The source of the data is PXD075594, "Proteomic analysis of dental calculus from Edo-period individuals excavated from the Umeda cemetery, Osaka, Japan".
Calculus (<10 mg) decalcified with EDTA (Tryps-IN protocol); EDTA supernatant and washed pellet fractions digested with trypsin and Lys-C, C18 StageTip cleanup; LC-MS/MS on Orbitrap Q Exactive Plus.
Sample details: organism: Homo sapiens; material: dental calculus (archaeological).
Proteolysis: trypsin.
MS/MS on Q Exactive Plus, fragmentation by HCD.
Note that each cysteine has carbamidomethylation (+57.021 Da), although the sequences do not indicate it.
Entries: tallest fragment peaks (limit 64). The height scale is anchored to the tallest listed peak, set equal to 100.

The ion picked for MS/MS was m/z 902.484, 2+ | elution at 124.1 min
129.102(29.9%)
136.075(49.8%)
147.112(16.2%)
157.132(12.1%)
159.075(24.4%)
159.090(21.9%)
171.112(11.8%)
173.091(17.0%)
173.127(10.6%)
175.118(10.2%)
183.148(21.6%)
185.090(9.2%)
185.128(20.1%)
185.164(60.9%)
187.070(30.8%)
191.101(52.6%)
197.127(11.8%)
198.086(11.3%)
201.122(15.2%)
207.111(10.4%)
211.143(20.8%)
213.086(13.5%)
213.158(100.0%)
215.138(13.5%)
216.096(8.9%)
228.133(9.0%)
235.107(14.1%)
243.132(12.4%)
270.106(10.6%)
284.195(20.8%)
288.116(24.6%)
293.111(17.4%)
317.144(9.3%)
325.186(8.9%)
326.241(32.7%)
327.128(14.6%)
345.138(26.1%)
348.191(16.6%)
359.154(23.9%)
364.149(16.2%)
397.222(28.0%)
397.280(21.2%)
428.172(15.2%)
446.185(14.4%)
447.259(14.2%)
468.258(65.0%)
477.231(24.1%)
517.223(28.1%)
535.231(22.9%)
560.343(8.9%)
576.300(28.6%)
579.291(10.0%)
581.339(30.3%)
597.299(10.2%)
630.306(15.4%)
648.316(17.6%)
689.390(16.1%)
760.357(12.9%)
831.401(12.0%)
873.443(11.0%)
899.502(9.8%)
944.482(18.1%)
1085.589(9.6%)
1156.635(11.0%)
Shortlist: {"IVIAYEPIWAIGTGETA": "confident"}
Modified residues: none
Calculated mass: 1802.9455 Da
Explained intensity: 61%
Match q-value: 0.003
Specificity: one end was not made by the enzyme
Stretches of unproven order: I1-V2, P7-W9, G12-E15, T16-A17
Peak assignments:
imm Y 136.08
imm W 159.09
y2-H2O 173.09
a2 185.16
y2 191.10
internal GTG-H2O 198.09
b2 213.16
internal GTG 216.10
internal TGE-H2O 270.11
internal VIA 284.20
internal TGE 288.12
b3 326.24
internal GTGE 345.14
internal IAY 348.19
y4-H2O 359.15
internal AYE 364.15
internal PIW 397.22
b4 397.28
internal VIAY 447.26
internal PIWA 468.26
internal IAYE 477.23
y6-H2O 517.22
y6 535.23
b5 560.34
internal PIWAI 581.34
y7-H2O 630.31
y7 648.32
b6 689.39
b9 1085.59
b10 1156.64